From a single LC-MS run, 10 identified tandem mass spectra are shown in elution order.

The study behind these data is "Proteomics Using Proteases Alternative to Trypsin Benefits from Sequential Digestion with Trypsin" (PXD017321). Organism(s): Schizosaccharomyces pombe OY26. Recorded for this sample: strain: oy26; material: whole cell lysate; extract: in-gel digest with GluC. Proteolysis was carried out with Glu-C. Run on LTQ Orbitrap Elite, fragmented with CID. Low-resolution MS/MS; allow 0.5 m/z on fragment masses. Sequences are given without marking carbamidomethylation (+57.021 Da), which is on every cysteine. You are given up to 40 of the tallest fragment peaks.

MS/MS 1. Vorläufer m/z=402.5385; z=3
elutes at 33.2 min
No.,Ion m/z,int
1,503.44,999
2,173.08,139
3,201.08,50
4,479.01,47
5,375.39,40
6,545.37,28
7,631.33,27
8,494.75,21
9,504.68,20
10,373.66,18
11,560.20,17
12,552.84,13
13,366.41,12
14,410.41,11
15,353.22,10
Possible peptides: {"SLGEKSNDVKE": 0.90}
PTMs: none
Chemical formula: C49H84N14O21
Calculated monoisotopic mass: 1204.5935 Da
Precursor error: +0.1 ppm
Matched intensity: 84%
Cleavages seen: 2 of 10
Organism: Schizosaccharomyces pombe
Annotation: 173.08: a2; 201.08: b2; 375.39: y3; 503.44: y9^2

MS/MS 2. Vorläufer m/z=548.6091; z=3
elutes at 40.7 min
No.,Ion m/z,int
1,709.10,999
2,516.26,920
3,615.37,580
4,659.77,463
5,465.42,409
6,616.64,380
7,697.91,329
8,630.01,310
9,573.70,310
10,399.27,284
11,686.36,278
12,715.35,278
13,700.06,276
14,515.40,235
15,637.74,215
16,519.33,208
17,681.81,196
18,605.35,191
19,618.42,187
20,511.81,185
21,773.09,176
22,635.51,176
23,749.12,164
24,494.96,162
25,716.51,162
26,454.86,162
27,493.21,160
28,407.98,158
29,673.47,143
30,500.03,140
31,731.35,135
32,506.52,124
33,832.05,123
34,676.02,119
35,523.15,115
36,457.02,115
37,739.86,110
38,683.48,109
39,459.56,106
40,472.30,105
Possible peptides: {"VKNEEDDKAPKIEE": 0.99}
PTMs: none
Chemical formula: C69H114N18O28
Calculated monoisotopic mass: 1642.8050 Da
Precursor error: +0.3 ppm
Matched intensity: 34%
Cleavages seen: 7 of 13
Organism: Schizosaccharomyces pombe
Annotation: 407.98: y7^2; 465.42: y8^2; 515.40: b9^2; 615.37: y5; 686.36: y6; 709.10: y12^2; 715.35: b6; 716.51: b6 iso1; 749.12: b13^2; 773.09: y13^2

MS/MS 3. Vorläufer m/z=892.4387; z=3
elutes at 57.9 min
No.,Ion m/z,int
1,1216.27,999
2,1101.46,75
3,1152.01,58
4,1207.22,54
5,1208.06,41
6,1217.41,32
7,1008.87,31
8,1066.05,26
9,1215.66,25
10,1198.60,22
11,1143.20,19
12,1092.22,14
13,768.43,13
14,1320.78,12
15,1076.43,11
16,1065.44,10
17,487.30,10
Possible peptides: {"IKSSAPLASSEANVDTSKQTNATEPE": 0.90}
PTMs: none
Chemical formula: C110H183N31O46
Calculated monoisotopic mass: 2674.2933 Da
Precursor error: +0.3 ppm
Matched intensity: 85%
Cleavages seen: 6 of 25
Organism: Schizosaccharomyces pombe
Annotation: 487.30: b5; 768.43: b8; 1008.87: b20^2; 1101.46: b22^2; 1152.01: b23^2; 1207.22: b24-18^2; 1216.27: b24^2

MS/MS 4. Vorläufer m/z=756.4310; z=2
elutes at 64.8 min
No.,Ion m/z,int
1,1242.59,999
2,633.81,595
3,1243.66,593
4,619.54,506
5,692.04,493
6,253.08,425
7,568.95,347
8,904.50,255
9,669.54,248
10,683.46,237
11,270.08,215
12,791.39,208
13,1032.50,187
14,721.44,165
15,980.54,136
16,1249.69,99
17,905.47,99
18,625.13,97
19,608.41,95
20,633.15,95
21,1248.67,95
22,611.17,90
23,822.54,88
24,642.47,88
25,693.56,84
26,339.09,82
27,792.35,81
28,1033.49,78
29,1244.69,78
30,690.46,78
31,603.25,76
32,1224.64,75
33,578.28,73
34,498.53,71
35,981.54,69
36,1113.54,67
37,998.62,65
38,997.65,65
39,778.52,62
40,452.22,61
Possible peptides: {"LRPLQITSAREVE": 0.99}
PTMs: none
Chemical formula: C65H114N20O21
Calculated monoisotopic mass: 1510.8467 Da
Precursor error: +0.5 ppm
Matched intensity: 67%
Cleavages seen: 9 of 12
Organism: Schizosaccharomyces pombe
Annotation: 253.08: b2-17; 270.08: b2; 339.09: a3; 452.22: a4; 568.95: b10^2; 603.25: y5; 608.41: b5; 633.81: b11^2; 690.46: y6; 721.44: b6; 791.39: y7; 792.35: y7 iso1; 822.54: b7; 904.50: y8; 905.47: y8 iso1; 980.54: b9; 981.54: b9 iso1; 1032.50: y9; 1033.49: y9 iso1; 1224.64: y11-18; 1242.59: y11; 1243.66: y11 iso1; 1248.67: b11-17

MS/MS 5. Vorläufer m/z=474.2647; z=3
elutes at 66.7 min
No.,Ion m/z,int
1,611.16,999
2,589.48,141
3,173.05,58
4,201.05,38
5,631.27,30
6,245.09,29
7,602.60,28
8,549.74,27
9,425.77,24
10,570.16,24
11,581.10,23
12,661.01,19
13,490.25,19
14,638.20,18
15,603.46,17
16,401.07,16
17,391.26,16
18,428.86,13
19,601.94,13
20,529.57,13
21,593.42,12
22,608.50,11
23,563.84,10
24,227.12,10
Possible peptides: {"TVYRIGQLVDKE": 0.90}
PTMs: none
Chemical formula: C63H105N17O20
Calculated monoisotopic mass: 1419.7722 Da
Precursor error: +0.1 ppm
Matched intensity: 68%
Cleavages seen: 1 of 11
Organism: Schizosaccharomyces pombe
Annotation: 173.05: a2; 201.05: b2; 611.16: y10^2

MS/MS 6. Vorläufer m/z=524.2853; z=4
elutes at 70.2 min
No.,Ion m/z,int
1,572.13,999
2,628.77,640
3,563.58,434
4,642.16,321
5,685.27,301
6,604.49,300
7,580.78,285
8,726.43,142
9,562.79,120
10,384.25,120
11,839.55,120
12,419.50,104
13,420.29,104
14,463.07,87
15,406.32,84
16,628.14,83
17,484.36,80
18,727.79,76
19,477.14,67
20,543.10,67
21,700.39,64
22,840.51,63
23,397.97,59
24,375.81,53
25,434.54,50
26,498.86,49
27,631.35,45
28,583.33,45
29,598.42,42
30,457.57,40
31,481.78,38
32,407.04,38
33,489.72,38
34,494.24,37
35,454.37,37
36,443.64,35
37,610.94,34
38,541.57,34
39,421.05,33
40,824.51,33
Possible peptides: {"KELLGGQLLQGAATSKDVHE": 0.90}
PTMs: none
Chemical formula: C90H152N26O31
Calculated monoisotopic mass: 2093.1117 Da
Precursor error: +0.2 ppm
Matched intensity: 56%
Cleavages seen: 6 of 19
Organism: Schizosaccharomyces pombe
Annotation: 384.25: y3; 419.50: y12^3; 484.36: b4; 562.79: y11-18^2; 572.13: y11^2; 598.42: b6; 604.49: b18^3 or b12^2; 628.77: y12^2; 685.27: y13^2; 726.43: b7; 839.55: b8; 840.51: b8 iso1

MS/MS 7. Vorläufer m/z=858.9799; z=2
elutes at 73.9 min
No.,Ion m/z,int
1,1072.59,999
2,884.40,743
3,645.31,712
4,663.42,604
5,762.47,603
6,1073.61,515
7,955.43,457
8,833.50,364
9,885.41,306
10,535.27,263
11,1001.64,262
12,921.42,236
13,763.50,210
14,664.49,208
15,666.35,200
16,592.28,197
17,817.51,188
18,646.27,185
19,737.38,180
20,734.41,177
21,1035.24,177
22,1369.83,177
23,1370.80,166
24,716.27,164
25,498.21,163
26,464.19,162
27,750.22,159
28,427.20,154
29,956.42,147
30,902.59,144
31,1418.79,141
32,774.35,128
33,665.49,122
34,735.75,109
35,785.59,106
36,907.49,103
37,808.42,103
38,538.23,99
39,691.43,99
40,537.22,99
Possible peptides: {"VAKPAPVVAPAAPTVEAE": 0.99}
PTMs: none
Chemical formula: C78H129N19O24
Calculated monoisotopic mass: 1715.9458 Da
Precursor error: -0.3 ppm
Matched intensity: 72%
Cleavages seen: 8 of 17
Organism: Schizosaccharomyces pombe
Annotation: 645.31: y6; 646.27: y6 iso1; 663.42: b7; 664.49: b7 iso1; 716.27: y7; 734.41: a8; 762.47: b8; 763.50: b8 iso1; 785.59: b17^2; 833.50: b9; 884.40: y9; 885.41: y9 iso1; 902.59: a10; 955.43: y10; 956.42: y10 iso1; 1001.64: b11; 1072.59: b12; 1073.61: b12 iso1; 1369.83: b15; 1370.80: b15 iso1; 1418.79: y15

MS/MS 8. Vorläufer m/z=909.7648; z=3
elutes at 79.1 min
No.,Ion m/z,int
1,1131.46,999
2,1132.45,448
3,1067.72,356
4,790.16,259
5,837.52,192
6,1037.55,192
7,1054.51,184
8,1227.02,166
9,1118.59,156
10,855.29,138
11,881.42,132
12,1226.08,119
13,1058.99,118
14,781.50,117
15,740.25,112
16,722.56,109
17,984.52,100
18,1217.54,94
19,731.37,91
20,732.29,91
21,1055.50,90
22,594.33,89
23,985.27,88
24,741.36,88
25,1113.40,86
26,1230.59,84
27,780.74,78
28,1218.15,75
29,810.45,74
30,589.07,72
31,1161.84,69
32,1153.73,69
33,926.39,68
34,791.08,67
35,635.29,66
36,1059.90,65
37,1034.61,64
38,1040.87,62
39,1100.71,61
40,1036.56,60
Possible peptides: {"QYQKLTYEPASSTVPGHVFTSEEE": 0.90}
PTMs: none
Chemical formula: C121H179N29O43
Calculated monoisotopic mass: 2726.2712 Da
Precursor error: +0.5 ppm
Matched intensity: 58%
Cleavages seen: 7 of 23
Organism: Schizosaccharomyces pombe
Annotation: 594.33: y5; 790.16: b14-18^2; 837.52: y16^2; 985.27: b18-18^2; 1034.61: y9; 1036.56: b8-18; 1037.55: b8-17; 1054.51: b8; 1055.50: b8 iso1; 1067.72: b19^2; 1131.46: y10; 1132.45: y10 iso1; 1161.84: b21^2; 1226.08: b22^2; 1230.59: y11

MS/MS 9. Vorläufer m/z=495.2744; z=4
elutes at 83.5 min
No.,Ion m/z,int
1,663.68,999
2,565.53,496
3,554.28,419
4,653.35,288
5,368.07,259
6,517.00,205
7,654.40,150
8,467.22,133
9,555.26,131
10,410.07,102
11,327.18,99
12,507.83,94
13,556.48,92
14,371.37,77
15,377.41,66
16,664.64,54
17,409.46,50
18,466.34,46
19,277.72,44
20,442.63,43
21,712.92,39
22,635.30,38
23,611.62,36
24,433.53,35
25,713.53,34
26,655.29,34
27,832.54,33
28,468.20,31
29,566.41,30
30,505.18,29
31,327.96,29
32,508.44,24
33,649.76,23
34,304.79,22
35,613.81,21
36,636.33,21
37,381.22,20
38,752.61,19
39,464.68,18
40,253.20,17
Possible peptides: {"DHAGIPLKISPPVVSYRE": 0.99}
PTMs: none
Chemical formula: C90H144N24O26
Calculated monoisotopic mass: 1977.0684 Da
Precursor error: +0.1 ppm
Matched intensity: 74%
Cleavages seen: 9 of 17
Organism: Schizosaccharomyces pombe
Annotation: 253.20: b2; 277.72: y4^2; 327.18: y5^2; 381.22: b4; 467.22: y3; 468.20: y3 iso1; 507.83: b10-18^2; 517.00: b10^2; 554.28: y4; 555.26: y4 iso1; 565.53: b11^2; 613.81: b12^2; 635.30: y5-18; 653.35: y5; 654.40: y5 iso1; 663.68: b13^2; 712.92: b14^2; 832.54: b8

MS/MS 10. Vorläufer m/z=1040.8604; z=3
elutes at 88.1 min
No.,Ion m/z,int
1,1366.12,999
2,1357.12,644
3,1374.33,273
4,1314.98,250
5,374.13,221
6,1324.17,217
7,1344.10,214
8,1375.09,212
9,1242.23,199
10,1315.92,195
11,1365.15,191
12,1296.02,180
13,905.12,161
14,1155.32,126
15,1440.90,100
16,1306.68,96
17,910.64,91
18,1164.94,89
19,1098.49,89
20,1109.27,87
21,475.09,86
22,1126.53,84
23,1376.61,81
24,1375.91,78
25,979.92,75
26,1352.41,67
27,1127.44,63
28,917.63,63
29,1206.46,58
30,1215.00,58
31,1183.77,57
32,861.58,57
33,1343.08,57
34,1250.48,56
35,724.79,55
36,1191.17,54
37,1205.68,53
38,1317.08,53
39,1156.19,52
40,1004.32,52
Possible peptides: {"QIECPLKGVTLLNSPRYNKDTAFTPEE": 0.90}
PTMs: only the fixed ones
Chemical formula: C137H218N36O45S
Calculated monoisotopic mass: 3119.5598 Da
Precursor error: -0.1 ppm
Matched intensity: 30%
Cleavages seen: 6 of 26
Organism: Schizosaccharomyces pombe
Annotation: 374.13: y3; 475.09: y4; 724.79: b13-18^2; 917.63: y24^3; 1098.49: y19^2 or a10; 1126.53: b10 or y20^2; 1155.32: b20-18^2; 1205.68: b21-18^2; 1215.00: b21^2; 1250.48: b22^2; 1296.02: y23^2; 1324.17: b23^2; 1365.15: b24-18^2; 1374.33: b24^2